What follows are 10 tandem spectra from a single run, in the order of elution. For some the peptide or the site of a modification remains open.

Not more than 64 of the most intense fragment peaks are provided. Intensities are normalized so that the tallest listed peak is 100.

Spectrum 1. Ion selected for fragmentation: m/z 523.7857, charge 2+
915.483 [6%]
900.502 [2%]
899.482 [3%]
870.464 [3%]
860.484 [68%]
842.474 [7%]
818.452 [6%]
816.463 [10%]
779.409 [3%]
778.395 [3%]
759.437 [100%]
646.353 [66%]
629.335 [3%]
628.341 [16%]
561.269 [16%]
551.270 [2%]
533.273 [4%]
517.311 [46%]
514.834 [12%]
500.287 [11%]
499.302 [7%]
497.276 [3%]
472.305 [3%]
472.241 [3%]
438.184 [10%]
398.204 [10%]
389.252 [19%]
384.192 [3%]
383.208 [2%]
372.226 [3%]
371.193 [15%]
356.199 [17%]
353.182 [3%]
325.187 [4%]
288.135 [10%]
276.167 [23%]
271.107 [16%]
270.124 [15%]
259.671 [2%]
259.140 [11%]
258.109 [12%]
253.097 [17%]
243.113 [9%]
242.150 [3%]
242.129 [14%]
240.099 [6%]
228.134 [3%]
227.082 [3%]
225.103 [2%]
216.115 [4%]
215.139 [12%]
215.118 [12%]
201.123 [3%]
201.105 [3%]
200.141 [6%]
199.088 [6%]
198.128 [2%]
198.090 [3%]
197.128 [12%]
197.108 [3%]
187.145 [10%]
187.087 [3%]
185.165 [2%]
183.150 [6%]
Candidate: WTIEQITR
Reliability: high, 99%
Modified residues: none
Molecular formula: C47H75N13O14
Calculated monoisotopic mass: 1045.5556 Da
Matched intensity: 66%
Peak labels: 187.15 is TI-CO internal | 197.13 is TI-H2O internal | 215.14 is TI internal | 240.10 is EQ-H2O internal | 242.15 is QI internal | 258.11 is EQ internal | 259.14 is y2-NH3 | 270.12 is b2-H2O | 276.17 is y2 | 288.14 is b2 | 353.18 is IEQ-H2O internal | 371.19 is IEQ internal | 372.23 is y3-NH3 | 383.21 is b3-H2O | 389.25 is y3 | 472.24 is TIEQ internal | 499.30 is y4-H2O | 500.29 is y4-NH3 | 517.31 is y4 | 628.34 is y5-H2O | 646.35 is y5 | 759.44 is y6 | 842.47 is y7-H2O | 860.48 is y7

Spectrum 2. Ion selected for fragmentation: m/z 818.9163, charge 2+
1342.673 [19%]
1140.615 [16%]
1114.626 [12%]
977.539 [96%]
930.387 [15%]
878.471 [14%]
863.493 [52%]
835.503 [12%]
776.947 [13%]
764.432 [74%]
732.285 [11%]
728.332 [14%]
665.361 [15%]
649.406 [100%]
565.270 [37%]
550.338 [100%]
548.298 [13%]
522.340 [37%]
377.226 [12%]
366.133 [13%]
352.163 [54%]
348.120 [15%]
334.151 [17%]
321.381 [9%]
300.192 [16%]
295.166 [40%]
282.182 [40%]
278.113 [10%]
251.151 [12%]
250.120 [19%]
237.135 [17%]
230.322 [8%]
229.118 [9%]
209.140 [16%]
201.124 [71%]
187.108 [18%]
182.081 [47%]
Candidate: VSLIHVDVNYSDLY
Reliability: high, 99%
Modified residues: none
Molecular formula: C75H113N17O24
Calculated monoisotopic mass: 1635.8144 Da
Matched intensity: 82%
Peak labels: 182.08 is y1 | 187.11 is b2 | 201.12 is SL internal | 209.14 is HV-CO internal | 229.12 is DL internal | 237.14 is HV internal | 250.12 is NY-CO internal | 251.15 is IH internal | 278.11 is NY internal | 282.18 is b3-H2O | 295.17 is y2 | 300.19 is b3 | 348.12 is YSD-H2O internal | 352.16 is HVD internal | 366.13 is YSD internal | 522.34 is a5 | 550.34 is b5 | 649.41 is b6 | 764.43 is b7 | 835.50 is a8 | 863.49 is b8 | 977.54 is b9 | 1140.62 is b10 | 1342.67 is b12

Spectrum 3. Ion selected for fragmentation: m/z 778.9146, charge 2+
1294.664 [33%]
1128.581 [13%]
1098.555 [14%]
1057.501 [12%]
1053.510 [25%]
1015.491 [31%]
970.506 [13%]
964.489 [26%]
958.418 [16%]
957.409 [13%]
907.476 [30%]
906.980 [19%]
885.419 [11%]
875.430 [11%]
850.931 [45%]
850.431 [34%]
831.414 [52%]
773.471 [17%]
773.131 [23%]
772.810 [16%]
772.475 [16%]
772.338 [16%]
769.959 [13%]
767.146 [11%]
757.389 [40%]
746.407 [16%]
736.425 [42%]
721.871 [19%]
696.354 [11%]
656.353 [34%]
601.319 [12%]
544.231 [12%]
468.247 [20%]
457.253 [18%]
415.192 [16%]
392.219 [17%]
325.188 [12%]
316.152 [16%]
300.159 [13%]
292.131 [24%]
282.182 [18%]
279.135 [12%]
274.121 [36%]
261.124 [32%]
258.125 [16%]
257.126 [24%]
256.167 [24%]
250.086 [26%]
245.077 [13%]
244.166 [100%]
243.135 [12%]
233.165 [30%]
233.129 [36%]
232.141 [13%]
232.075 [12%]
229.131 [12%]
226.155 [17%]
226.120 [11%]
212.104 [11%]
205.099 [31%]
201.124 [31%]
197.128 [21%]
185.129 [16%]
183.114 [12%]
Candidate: FLPAIGEIDELDPK
Reliability: medium, 70%
Alternative assignments: anything else - very low, 30%
Peak labels: 226.16 is y2-H2O | 233.17 is a2 | 244.17 is y2 | 601.32 is y5 | 1015.49 is y9 | 1128.58 is y10

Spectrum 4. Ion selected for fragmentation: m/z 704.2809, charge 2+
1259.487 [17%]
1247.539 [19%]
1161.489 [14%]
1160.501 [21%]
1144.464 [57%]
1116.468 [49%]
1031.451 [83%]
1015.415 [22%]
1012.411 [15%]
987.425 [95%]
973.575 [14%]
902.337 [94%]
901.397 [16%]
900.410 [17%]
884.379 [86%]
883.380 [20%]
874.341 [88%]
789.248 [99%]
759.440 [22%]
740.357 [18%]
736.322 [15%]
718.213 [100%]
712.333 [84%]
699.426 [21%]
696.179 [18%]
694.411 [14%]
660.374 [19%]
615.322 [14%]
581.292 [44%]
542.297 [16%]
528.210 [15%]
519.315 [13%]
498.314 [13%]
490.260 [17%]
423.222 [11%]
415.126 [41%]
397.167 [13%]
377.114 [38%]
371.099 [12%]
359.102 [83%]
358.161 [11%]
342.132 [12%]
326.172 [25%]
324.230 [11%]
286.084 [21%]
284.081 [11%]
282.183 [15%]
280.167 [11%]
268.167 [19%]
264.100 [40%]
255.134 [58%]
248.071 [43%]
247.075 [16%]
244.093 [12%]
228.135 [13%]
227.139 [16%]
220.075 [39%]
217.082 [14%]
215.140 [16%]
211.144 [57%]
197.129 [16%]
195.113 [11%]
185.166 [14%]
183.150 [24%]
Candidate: C(cam)SEFGDAIIENM and a sodium ion in place of a proton (+21.982 Da), position not fixed by the fragments
Reliability: fairly high, 90%
Peak labels: 217.08 is SE internal | 220.08 is a2 | 244.09 is EN internal | 247.08 is y2-NH3 | 248.07 is b2 | 264.10 is y2 | 359.10 is b3-H2O | 377.11 is b3 | 718.21 is b6 | 789.25 is b7 | 874.34 is a8 | 884.38 is y8 | 902.34 is b8 | 987.43 is a9 | 1015.42 is b9 | 1031.45 is y9 | 1116.47 is a10 | 1144.46 is b10 | 1160.50 is y10 | 1247.54 is y11

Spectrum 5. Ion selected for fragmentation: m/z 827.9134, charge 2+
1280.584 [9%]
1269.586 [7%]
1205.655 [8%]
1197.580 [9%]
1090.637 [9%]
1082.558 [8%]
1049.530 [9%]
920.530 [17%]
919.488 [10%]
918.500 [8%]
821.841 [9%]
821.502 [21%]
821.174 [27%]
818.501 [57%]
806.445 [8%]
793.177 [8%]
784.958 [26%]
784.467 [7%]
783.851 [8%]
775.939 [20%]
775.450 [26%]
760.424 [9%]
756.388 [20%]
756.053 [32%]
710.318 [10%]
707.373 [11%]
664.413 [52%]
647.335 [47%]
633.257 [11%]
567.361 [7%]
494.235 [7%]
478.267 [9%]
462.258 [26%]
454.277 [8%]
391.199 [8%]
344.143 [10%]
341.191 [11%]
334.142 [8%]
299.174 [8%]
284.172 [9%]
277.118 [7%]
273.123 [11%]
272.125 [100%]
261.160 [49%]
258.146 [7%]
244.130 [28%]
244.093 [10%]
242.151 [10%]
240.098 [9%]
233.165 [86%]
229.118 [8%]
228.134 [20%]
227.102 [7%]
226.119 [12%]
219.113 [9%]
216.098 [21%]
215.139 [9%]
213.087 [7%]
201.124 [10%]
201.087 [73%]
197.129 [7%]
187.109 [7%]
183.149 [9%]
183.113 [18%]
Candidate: LFIDDMSAIGQSLDK picked at isotope +2
Reliability: medium, 80%
Alternative assignments: anything else - very low, 20%
Peak labels: 233.17 is a2 | 242.15 is AIG internal | 244.13 is y2-H2O | 261.16 is b2 | 299.17 is IGQ internal | 344.14 is IDD internal | 462.26 is y4 | 647.34 is y6 | 760.42 is y7 | 918.50 is y9 | 1049.53 is y10

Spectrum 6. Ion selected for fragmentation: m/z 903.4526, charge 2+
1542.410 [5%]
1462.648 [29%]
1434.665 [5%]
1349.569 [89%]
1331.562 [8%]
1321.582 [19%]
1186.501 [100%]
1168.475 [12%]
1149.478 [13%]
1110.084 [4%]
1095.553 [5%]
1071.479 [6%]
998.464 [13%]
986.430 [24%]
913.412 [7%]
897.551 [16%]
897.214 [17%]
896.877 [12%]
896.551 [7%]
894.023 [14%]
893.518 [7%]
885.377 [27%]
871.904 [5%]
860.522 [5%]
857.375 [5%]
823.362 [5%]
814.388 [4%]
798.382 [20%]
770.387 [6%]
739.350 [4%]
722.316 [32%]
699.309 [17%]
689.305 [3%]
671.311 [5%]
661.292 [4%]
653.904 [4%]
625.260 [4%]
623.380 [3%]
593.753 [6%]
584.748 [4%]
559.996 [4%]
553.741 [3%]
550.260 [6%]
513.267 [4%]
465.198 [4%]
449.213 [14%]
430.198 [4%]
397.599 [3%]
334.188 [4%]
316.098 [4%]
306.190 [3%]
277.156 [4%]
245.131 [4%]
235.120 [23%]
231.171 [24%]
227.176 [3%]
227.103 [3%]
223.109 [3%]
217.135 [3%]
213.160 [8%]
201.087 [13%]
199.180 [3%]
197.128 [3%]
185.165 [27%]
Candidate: AEYTPHVDTGDYIIVL
Reliability: high, 99%
Modified residues: none
Molecular formula: C83H124N18O27
Calculated monoisotopic mass: 1804.8883 Da
Matched intensity: 54%
Peak labels: 199.18 is II-CO internal | 201.09 is b2 | 213.16 is y2-H2O | 227.18 is II internal | 231.17 is y2 | 235.12 is PH internal | 277.16 is YI internal | 334.19 is PHV internal | 449.21 is PHVD internal | 465.20 is b4 | 550.26 is PHVDT internal | 584.75 is b11-H2O^2 | 593.75 is b11^2 | 671.31 is a6 | 699.31 is b6 | 770.39 is a7 | 798.38 is b7 | 913.41 is b8 | 1071.48 is b10 | 1186.50 is b11 | 1331.56 is b12-H2O | 1349.57 is b12 | 1462.65 is b13

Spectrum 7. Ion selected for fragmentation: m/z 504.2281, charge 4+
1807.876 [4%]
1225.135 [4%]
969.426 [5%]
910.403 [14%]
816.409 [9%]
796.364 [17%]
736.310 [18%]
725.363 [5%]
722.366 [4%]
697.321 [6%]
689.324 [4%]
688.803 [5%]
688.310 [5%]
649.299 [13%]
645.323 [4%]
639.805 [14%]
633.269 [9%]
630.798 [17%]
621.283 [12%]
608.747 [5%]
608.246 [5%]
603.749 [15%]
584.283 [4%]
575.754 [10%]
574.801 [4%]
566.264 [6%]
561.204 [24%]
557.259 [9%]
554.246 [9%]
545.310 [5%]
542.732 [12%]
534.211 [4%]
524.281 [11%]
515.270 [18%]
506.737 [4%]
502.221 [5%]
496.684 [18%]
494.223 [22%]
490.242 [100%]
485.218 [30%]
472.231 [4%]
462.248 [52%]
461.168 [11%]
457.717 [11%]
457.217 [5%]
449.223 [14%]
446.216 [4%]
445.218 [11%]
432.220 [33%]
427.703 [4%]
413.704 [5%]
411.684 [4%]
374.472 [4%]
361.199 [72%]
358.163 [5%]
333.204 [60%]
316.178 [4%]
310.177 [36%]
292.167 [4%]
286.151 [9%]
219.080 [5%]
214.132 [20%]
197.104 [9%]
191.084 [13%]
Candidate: RGFEMDFAELLLEDYK + a calcium ion in place of two protons (+37.947 Da) (site open)
Reliability: fairly high, 90%
Peak labels: 197.10 is b2-NH3 | 214.13 is b2 | 292.17 is y2-H2O | 310.18 is y2 | 333.20 is a3 | 358.16 is LED internal | 361.20 is b3 | 462.25 is a4 | 472.23 is b4-H2O | 490.24 is b4 | 554.25 is y4 | 557.26 is y9-H2O^2 | 561.20 is b9^2 | 566.26 is y9^2 | 608.75 is b10-H2O^2 | 621.28 is b5 | 630.80 is y10-H2O^2 | 639.81 is y10^2 | 688.31 is y11-H2O^2 | 688.80 is y11-NH3^2 | 697.32 is y11^2 | 736.31 is b6

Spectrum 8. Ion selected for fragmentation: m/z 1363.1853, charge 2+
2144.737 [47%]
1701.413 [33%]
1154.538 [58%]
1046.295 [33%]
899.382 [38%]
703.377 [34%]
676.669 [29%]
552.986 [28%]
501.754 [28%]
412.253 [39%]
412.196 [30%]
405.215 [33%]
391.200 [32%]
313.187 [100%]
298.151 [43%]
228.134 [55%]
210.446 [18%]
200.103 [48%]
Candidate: IAQVQYLVDGLEEIGVVC(cam)QQAGGHAA
Reliability: fairly high, 90%
Modified residues: carbamidomethylation on C18
Molecular formula: C118H189N33O39S
Calculated monoisotopic mass: 2724.3541 Da
Matched intensity: 70%
Peak labels: 200.10 is AQ internal | 228.13 is QV internal | 298.15 is y3 | 313.19 is b3 | 391.20 is VQY internal | 405.22 is QYL internal | 412.20 is y5 | 412.25 is b4 | 703.38 is b6 | 899.38 is y9 | 1154.54 is y12

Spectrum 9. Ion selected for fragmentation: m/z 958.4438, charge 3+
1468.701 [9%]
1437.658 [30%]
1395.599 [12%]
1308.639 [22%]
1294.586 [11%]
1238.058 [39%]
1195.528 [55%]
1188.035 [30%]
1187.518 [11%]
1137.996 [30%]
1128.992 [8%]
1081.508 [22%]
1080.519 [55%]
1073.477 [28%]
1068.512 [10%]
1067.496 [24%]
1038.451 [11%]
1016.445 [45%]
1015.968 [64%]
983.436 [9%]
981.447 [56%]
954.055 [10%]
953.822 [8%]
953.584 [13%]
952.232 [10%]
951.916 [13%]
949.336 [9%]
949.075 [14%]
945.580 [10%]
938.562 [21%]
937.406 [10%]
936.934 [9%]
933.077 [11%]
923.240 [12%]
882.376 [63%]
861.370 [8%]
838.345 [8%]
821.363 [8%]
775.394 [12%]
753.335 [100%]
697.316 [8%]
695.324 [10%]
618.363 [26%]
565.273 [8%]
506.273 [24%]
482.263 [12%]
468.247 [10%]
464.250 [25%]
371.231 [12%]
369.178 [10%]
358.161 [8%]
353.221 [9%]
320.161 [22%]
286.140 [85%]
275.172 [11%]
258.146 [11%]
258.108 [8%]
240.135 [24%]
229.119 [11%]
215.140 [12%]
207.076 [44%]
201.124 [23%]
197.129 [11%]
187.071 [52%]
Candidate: EGVITVEDGTGLQDELDVVEGMQFDR with a sodium ion in place of a proton (+21.982 Da) (unlocalised)
Reliability: fairly high, 90%
Peak labels: 187.07 is b2 | 197.13 is IT-H2O internal | 201.12 is TV internal | 215.14 is IT internal | 229.12 is VE internal | 258.15 is a3 | 286.14 is b3 | 358.16 is ELD internal | 371.23 is GVIT internal | 482.26 is b5-H2O | 565.27 is y4 | 753.34 is y6 | 882.38 is y7 | 936.93 is y16^2 | 981.45 is y8 | 1015.97 is y18^2 | 1073.48 is y19^2 | 1080.52 is y9 | 1128.99 is y20-H2O^2 | 1138.00 is y20^2 | 1187.52 is y21^2 | 1195.53 is y10 | 1238.06 is y22^2 | 1294.59 is y23^2 | 1308.64 is y11 | 1437.66 is y12

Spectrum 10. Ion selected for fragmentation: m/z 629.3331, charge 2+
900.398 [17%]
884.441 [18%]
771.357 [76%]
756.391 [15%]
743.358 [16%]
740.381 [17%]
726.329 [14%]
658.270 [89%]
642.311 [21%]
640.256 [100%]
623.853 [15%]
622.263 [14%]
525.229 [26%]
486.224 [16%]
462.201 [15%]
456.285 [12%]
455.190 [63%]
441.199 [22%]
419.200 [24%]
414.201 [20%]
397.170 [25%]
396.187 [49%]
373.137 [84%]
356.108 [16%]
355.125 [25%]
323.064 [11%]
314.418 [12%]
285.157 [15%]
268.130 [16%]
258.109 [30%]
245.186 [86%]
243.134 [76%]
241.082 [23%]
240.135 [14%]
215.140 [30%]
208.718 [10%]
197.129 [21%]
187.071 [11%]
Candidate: EGVQEDILEIL
Reliability: high, 99%
Modified residues: none
Molecular formula: C55H92N12O21
Calculated monoisotopic mass: 1256.6500 Da
Matched intensity: 69%
Peak labels: 187.07 is b2 | 215.14 is LE-CO internal | 243.13 is LE internal | 245.19 is y2 | 258.11 is QE internal | 268.13 is b3-H2O | 285.16 is GVQ internal | 355.13 is QED-H2O internal | 373.14 is QED internal | 396.19 is b4-H2O | 397.17 is b4-NH3 | 414.20 is b4 | 486.22 is QEDI internal | 525.23 is b5-H2O | 640.26 is b6-H2O | 658.27 is b6 | 743.36 is a7 | 771.36 is b7 | 884.44 is b8

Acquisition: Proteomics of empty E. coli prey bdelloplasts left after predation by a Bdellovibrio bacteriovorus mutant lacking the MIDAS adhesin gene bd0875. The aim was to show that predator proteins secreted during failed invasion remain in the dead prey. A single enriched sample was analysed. Sample details: organism: Escherichia coli prey with Bdellovibrio bacteriovorus predator; strain: B. bacteriovorus HD100 Δbd0875 on E. coli S17-1; material: empty bdelloplasts enriched by Percoll gradient; genotype: predator deletion of bd0875 (MIDAS adhesin). Proteolytic enzyme: trypsin. These are HCD spectra acquired on Q Exactive.